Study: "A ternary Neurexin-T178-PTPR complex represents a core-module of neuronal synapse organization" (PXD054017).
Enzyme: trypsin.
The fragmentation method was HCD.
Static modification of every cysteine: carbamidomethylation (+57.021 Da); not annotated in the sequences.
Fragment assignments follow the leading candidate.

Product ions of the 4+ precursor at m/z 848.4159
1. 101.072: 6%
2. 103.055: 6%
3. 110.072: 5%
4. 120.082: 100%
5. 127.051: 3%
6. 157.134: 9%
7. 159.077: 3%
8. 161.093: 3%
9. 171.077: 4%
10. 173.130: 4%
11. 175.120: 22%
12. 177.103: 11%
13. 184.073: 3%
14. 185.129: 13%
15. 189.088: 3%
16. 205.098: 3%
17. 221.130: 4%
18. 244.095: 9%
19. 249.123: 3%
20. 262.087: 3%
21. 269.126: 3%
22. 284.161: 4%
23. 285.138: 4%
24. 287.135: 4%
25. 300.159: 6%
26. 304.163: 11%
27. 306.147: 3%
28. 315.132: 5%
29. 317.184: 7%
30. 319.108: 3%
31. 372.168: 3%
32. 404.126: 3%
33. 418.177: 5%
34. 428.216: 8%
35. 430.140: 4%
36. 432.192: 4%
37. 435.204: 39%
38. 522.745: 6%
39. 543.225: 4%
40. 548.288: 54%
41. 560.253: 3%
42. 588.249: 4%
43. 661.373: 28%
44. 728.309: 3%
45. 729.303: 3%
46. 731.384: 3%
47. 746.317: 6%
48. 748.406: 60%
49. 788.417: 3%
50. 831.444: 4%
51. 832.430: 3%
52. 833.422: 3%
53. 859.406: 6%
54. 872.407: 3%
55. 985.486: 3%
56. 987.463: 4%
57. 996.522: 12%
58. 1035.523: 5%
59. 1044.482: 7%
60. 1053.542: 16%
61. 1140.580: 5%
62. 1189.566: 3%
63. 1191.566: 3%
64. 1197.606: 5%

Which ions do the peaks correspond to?
120.082 F immonium, 748.406 y6, 548.288 y4, 435.204 y3, 661.373 y5, 175.120 y1, 1053.542 y9, 185.129 b2, 996.522 y8, 304.163 y2, 177.103 int GF-CO, 244.095 int DQ, 157.134 a2, 428.216 b4, 1044.482 b10, 746.317 b7, 300.159 b3, 859.406 b8, 101.072 Q immonium, 110.072 H immonium, 315.132 int ADQ, 1197.606 y11, 1140.580 y10, 418.177 y3-NH3, 987.463 b9, 171.077 int TS-H2O, 588.249 b5, 285.138 int FH, 221.130 int FT-CO, 287.135 y2-NH3, 432.192 int CTGL, 831.444 y7-H2O, 249.123 int FT, 319.108 int CTG, 205.098 int GF, 560.253 a5, 728.309 b7-H2O, 404.126 int DQC, 306.147 int GFT, 832.430 y7-NH3, 159.077 int TG, 372.168 int FHS, 731.384 y6-NH3, 161.093 int TS-CO, 189.088 int TS, 262.087 int CT

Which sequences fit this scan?
LADQCTGLQGFLVFHSFGGGTGSGFTSLLMER, 99%

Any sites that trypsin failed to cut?
Zero.

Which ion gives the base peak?
Peak at m/z 120.082, assigned F immonium: the immonium ion of phenylalanine.

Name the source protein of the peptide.
Tubulin alpha-1A chain (Tuba1a, P68369, Mus musculus), residues 125 to 156; number of other genes with the same peptide: 8.